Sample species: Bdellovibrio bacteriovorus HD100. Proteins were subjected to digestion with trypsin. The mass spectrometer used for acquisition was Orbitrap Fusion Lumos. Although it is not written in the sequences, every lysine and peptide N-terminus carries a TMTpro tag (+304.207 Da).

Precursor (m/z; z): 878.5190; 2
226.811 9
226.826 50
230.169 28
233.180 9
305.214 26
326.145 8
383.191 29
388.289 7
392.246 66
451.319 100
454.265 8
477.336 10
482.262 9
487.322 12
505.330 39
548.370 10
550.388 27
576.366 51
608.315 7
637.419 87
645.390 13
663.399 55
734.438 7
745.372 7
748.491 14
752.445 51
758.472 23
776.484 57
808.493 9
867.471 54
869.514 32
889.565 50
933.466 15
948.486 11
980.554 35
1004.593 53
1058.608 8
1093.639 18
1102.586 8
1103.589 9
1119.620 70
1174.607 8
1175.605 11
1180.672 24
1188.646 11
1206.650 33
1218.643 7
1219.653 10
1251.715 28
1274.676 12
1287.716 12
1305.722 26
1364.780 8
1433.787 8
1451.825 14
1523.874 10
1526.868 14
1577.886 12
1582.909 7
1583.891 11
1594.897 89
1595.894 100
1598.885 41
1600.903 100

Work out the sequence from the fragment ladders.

The precursor's neutral mass is 1755.023 Da, given m/z 878.5190 and charge 2+.

The y series is read from the C-terminus and starts from water plus a proton (19.018):
y1 451.319: +432.301 = K(+304.21)
y2 550.388: +99.069 = V
y3 637.419: +87.031 = S
y4 752.445: +115.026 = D
y5 867.471: +115.026 = D
y6 980.554: +113.083 = L/I
y7 1093.639: +113.085 = L/I
y8 1180.672: +87.033 = S
y9 1251.715: +71.043 = A
MH+ exceeds the last y ion by 504.32, corresponding to a gap that could be L/I + S, or T + V, after taking off the terminal +304.21

b ions: N-terminus first, starting mass one proton (1.007):
b1 392.246: +391.239 = S with the terminal +304.21
b2 505.330: +113.084 = L/I
b3 576.366: +71.036 = A
b4 663.399: +87.033 = S
b5 776.484: +113.085 = L/I
b6 889.565: +113.081 = L/I
b7 1004.593: +115.028 = D
b8 1119.620: +115.027 = D
b9 1206.650: +87.030 = S
b10 1305.722: +99.072 = V
How far from the last b ion to MH+ minus water? 432.30 = K(+304.21)

The matched sequence, SIASLIDDSVK, has a theoretical mass of 1755.028 Da. These steps cannot tell L from I.

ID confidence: confident, 99%
Fragment matches: 305.214 [tag ion] | 392.246 [b1] | 451.319 [y1] | 477.336 [a2] | 487.322 [b2-H2O] | 505.330 [b2] | 548.370 [a3] | 550.388 [y2] | 576.366 [b3] | 637.419 [y3] | 645.390 [b4-H2O] | 663.399 [b4] | 734.438 [y4-H2O] | 748.491 [a5] | 752.445 [y4] | 758.472 [b5-H2O] | 776.484 [b5] | 867.471 [y5] | 869.514 [p-H2O 2+] | 889.565 [b6] | 980.554 [y6] | 1004.593 [b7] | 1093.639 [y7] | 1119.620 [b8] | 1180.672 [y8] | 1188.646 [b9-H2O] | 1206.650 [b9] | 1251.715 [y9] | 1287.716 [b10-H2O] | 1305.722 [b10]